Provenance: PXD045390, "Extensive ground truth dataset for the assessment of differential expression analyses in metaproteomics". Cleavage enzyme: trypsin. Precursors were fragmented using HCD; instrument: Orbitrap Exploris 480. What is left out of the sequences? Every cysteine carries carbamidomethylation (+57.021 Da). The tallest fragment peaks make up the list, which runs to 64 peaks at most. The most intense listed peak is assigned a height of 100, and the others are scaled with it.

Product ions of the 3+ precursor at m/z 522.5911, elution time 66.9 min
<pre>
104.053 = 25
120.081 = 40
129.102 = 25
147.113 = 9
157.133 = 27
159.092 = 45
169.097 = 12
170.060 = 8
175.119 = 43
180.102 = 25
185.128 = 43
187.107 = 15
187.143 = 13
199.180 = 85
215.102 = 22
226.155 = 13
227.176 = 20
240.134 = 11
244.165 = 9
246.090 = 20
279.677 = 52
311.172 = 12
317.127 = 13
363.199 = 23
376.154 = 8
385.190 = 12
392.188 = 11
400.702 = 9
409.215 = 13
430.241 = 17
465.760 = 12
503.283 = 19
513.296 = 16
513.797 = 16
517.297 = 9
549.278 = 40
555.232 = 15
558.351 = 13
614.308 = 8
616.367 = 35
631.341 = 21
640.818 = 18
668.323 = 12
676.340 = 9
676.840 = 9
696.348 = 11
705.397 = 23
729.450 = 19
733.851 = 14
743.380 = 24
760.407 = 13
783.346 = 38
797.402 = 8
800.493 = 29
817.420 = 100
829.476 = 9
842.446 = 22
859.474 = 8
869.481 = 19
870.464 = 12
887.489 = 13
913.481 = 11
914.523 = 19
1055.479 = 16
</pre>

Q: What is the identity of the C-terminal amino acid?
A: R = arginine.

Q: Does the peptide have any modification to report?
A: Nope.

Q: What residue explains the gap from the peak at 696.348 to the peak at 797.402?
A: The observed gap, 101.054, agrees with the residue mass of threonine (T), 101.048.

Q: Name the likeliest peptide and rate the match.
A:
* VDAPKEETFWTSR - confident, 99%

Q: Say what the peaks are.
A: Imm-W at 159.092, y1 at 175.119, Imm-F at 120.081, y4 at 549.278, y3 at 363.199, b2 at 215.102, y10²⁺ at 640.818, y8 at 1055.479, a2 at 187.107, y12²⁺ at 733.851, b7²⁺ at 385.190, y5 at 696.348, y11²⁺ iso1 at 676.840, y11²⁺ at 676.340, y6 at 797.402
Further peaks fit a co-eluting peptide: MNAIVEQLK, 2+, precursor 523.29. Ions: y1 at 147.113, b2 at 246.090, b3 at 317.127, y4 at 517.297, y5 at 616.367, y6 at 729.450, y7 at 800.493